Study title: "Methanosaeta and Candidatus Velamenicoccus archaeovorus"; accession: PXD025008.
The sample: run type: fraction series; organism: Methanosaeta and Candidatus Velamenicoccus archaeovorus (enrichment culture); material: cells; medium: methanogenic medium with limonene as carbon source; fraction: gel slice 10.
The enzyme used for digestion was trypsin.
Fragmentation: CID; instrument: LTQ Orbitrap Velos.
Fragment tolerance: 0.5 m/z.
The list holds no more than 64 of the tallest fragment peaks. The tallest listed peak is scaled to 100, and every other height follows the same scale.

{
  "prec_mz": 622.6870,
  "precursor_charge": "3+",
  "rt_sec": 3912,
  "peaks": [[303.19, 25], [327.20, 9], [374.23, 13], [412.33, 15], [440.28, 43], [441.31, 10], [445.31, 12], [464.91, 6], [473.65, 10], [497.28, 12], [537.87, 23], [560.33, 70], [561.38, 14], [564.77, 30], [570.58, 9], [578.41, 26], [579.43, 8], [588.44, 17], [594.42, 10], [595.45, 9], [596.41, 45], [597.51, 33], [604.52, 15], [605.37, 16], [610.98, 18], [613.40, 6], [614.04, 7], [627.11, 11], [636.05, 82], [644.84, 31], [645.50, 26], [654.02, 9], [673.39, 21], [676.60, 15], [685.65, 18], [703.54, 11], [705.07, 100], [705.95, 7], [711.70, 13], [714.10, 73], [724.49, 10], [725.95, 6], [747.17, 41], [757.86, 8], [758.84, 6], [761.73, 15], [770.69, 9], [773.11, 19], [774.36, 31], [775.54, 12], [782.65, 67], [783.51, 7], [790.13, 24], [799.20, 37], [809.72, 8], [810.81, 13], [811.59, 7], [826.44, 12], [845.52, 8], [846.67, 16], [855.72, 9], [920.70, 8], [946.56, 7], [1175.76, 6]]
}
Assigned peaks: 303.19 [y3 +GAR] | 374.23 [y4 +A] | 445.31 [y5 +A] | 560.33 [y6 +D] | 673.39 [y7 +I] | 774.36 [y8 +T] | 845.52 [y9 +A] | 946.56 [y10 +T] | 473.65 [y10 2+] | 636.05 [y13 2+ +PQV] | 685.65 [y14 2+ +V] | 714.10 [y15 2+ +G] | 770.69 [y16 2+ +I] | 799.20 [y17 2+ +G] | 855.72 [y18 2+ +L] | 327.20 [b4] | 440.28 [b5 +I] | 497.28 [b6 +G] | 596.41 [b7 +V] | 920.70 [b10 +PQV] | 654.02 [b14 2+] | 711.70 [b15 2+ +D] | 747.17 [b16 2+ +A] | 782.65 [b17 2+ +A] | 464.91 [y10-H2O 2+] | 705.07 [y15-H2O 2+] | 790.13 [y17-H2O 2+] | 537.87 [b12-H2O 2+] | 1175.76 [b13-H2O] | 588.44 [b13-H2O 2+] | 644.84 [b14-H2O 2+] | 412.33 [a5] | 578.41 [b7-H2O or y12-H2O 2+] | 846.67 [b19 2+ or y18-H2O 2+] | 441.31 [b5 isotope] | 561.38 [y6 isotope] | 775.54 [y8 isotope]
Matches: {"GVLGIGVPQVTATIDAAGAR": "99%"}
Modified residues: none; Chemical formula: C81H140N24O26; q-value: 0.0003; Measured neutral mass: 1865.039 Da; Order not shown by the fragments: G1-V2, P8-V10, G18-R20